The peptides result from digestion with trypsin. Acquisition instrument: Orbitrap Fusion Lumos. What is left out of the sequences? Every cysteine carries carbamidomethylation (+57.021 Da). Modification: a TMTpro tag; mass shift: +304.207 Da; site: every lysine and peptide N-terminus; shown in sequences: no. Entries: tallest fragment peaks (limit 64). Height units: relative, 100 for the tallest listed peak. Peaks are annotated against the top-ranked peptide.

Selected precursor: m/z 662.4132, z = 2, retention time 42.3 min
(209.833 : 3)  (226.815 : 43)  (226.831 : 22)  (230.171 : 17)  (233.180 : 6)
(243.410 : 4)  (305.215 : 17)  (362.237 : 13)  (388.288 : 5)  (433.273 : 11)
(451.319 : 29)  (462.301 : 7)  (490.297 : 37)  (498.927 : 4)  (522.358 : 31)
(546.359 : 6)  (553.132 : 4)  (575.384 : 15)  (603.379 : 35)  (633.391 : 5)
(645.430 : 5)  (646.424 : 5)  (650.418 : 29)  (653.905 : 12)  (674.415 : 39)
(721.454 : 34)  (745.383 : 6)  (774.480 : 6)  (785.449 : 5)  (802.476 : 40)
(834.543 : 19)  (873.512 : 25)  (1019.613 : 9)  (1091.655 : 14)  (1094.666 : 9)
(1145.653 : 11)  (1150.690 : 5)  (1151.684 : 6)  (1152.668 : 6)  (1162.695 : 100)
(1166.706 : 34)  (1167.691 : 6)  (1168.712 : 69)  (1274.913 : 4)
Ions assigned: b5 (802.48), b4 (674.42), b2 (490.30), b3 (603.38), y4 (721.45), y2 (522.36), y3 (650.42), y1 (451.32), b6 (873.51), y5 (834.54), tag ion (305.22), a3 (575.38), b1 (362.24), prec-NH3++ (653.91), a2 (462.30), a5 (774.48), a4 (646.42), y3-NH3 (633.39), b5-NH3 (785.45)
Peptide call: GQLAQAK (confident)
Elemental formula: C46[13C]14H104N12[15N]4O16 | Monoisotopic mass: 1322.8167 Da | Precursor mass error: -3.7 ppm | Explained intensity: 50% | Cleavages seen: 6 of 6 | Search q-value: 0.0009 | Precursor neutral mass: 1322.812 Da